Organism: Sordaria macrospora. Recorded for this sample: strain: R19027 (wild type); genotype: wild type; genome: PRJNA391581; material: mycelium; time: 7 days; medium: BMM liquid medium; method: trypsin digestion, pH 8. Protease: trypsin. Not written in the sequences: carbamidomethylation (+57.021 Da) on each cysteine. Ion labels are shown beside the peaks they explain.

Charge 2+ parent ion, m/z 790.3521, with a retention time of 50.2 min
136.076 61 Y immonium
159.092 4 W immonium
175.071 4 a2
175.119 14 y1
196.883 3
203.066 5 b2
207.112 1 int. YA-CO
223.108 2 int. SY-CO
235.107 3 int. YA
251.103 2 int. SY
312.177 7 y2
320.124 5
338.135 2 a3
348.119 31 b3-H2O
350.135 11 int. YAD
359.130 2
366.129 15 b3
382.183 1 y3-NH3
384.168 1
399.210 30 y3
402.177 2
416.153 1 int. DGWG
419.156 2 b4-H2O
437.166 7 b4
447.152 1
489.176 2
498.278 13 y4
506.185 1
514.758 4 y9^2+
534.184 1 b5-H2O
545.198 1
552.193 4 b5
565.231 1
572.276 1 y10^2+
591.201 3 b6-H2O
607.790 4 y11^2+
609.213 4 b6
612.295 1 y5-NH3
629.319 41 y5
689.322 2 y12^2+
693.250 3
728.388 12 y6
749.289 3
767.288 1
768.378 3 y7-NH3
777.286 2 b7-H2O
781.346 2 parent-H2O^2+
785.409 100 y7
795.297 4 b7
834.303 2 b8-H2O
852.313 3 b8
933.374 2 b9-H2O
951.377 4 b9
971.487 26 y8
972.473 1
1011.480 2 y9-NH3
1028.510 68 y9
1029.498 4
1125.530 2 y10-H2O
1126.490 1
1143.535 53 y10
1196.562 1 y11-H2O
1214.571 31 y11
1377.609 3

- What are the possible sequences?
  DSYADGWGVMVSHR
Reliability: 0.99
Other contenders: none in contention